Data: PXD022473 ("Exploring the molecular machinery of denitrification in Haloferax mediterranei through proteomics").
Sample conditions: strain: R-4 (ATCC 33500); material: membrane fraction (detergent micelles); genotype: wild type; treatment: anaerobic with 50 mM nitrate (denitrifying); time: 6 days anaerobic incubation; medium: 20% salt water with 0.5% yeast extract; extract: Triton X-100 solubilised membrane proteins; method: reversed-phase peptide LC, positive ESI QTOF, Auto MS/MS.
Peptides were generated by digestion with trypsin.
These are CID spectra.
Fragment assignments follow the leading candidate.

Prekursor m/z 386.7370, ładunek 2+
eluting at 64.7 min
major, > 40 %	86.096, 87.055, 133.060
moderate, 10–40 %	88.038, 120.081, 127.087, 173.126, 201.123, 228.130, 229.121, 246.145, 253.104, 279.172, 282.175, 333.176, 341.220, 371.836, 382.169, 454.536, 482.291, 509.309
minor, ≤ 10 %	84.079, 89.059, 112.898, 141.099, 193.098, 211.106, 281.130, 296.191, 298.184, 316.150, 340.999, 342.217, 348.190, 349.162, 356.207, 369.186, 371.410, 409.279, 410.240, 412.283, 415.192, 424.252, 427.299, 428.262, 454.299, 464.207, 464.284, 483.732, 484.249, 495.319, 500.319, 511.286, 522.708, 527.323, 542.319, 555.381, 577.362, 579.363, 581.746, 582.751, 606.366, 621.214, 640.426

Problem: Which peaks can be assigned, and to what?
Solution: 133.060 [y1], 246.145 [y2], 333.176 [y3], 341.220 [b3], 527.323 [b5], 229.121 [y2-NH3], 316.150 [y3-NH3], 211.106 [b2-NH3], 509.309 [b5-H2O], 86.096 [immonium L/I], 87.055 [immonium N]

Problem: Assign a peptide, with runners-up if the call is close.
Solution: LNLVSLN - 0.90

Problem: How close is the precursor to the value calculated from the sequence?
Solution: m/z (calc) = 386.7318; error = +13.4 ppm.

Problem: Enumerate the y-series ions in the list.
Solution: y1, y2 and y3.